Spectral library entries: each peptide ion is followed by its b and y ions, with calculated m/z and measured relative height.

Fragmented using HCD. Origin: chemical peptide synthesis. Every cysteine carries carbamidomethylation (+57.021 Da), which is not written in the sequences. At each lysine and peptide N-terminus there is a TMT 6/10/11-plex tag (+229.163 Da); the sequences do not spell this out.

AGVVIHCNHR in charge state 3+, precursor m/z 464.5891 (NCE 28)
[175.119,33] y(1)
[312.178,6] y(2)
[358.229,6] b(2)
[362.159,81] y(5)^2
[403.758,12] b(6)^2
[418.701,16] y(6)^2
[426.221,18] y(3)
[457.297,52] b(3)
[483.773,7] b(7)^2
[540.795,9] b(8)^2
[556.366,100] b(4)
[586.251,88] y(4)
[609.324,15] b(9)^2
[669.450,78] b(5)
[723.310,57] y(5)
[836.394,10] y(6)

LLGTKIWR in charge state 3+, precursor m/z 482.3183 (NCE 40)
[175.119,78] y(1)
[343.254,39] b(1)
[361.198,12] y(2)
[416.274,3] y(4)^2
[456.338,16] b(2)
[466.798,1] y(5)^2
[474.282,8] y(3)
[486.336,100] b(5)^2
[495.308,13] y(6)^2
[513.360,14] b(3)
[542.878,33] b(6)^2
[551.850,29] y(7)^2
[614.407,15] b(4)
[932.588,2] y(5)
[989.609,11] y(6)
[1102.693,12] y(7)

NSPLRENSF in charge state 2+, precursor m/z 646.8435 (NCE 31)
[166.086,14] y(1)
[253.118,22] y(2)
[344.213,64] b(1)
[399.245,42] b(5)^2
[431.245,81] b(2)
[463.766,23] b(6)^2
[520.788,42] b(7)^2
[564.304,54] b(8)^2
[641.382,100] b(4)
[652.305,9] y(5)
[765.389,7] y(6)
[797.483,6] b(5)
[862.442,87] y(7)
[926.526,9] b(6)
[949.474,79] y(8)

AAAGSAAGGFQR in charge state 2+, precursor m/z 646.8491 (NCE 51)
[175.119,92] y(1)
[301.207,100] b(1)
[303.178,9] y(2)
[372.244,65] b(2)
[443.282,37] b(3)
[450.246,3] y(3)
[500.303,46] b(4)
[507.267,6] y(4)
[564.289,8] y(5)
[587.335,71] b(5)
[635.326,4] y(6)
[658.372,49] b(6)
[706.363,5] y(7)
[729.409,15] b(7)
[786.431,17] b(8)
[793.395,3] y(8)
[843.452,10] b(9)
[850.417,4] y(9)
[921.454,5] y(10)
[992.491,3] y(11)

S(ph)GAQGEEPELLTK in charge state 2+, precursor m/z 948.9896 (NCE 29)
[376.276,47] y(1)
[397.169,40] b(1)
[454.190,4] b(2)
[477.323,50] y(2)
[525.227,21] b(3)
[590.407,28] y(3)
[653.286,27] b(4)
[703.492,23] y(4)
[710.307,5] b(5)
[832.534,3] y(5)
[839.350,20] b(6)
[929.587,100] y(6)
[968.392,42] b(7)
[1058.630,23] y(7)
[1187.672,6] y(8)
[1194.488,6] b(9)
[1244.694,24] y(9)
[1307.572,5] b(10)
[1372.752,8] y(10)
[1420.656,6] b(11)
[1443.789,3] y(11)
[1500.811,17] y(12)

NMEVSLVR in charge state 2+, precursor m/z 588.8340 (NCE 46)
[175.119,100] y(1)
[274.187,11] y(2)
[287.190,2] y(5)^2
[344.213,43] b(1)
[387.271,5] y(3)
[474.303,8] y(4)
[475.254,34] b(2)
[573.372,15] y(5)
[604.296,100] b(3)
[702.414,5] y(6)
[703.365,39] b(4)
[790.397,36] b(5)
[833.455,6] y(7)
[903.481,2] b(6)

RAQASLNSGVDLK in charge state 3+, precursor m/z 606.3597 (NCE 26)
[352.231,7] y(4)^2
[372.222,9] b(5)^2
[376.276,67] y(1)
[428.764,16] b(6)^2
[485.785,44] b(7)^2
[489.360,76] y(2)
[529.301,40] b(8)^2
[557.812,56] b(9)^2
[604.387,100] y(3)
[664.860,93] b(11)^2
[703.455,16] y(4)
[721.402,13] b(12)^2
[743.436,7] b(5)
[760.477,36] y(5)
[847.509,29] y(6)
[856.520,13] b(6)
[961.552,11] y(7)
[970.563,9] b(7)
[1057.595,4] b(8)
[1114.617,9] b(9)

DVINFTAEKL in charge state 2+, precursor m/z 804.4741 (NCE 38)
[345.197,100] b(1)
[444.266,80] b(2)
[489.360,39] y(2)
[557.350,43] b(3)
[618.402,16] y(3)
[671.393,38] b(4)
[689.440,22] y(4)
[738.927,17] b(9)^2
[818.461,21] b(5)
[919.509,14] b(6)
[937.556,15] y(6)
[990.546,9] b(7)
[1051.599,26] y(7)
[1119.588,11] b(8)
[1164.683,14] y(8)
[1263.751,7] y(9)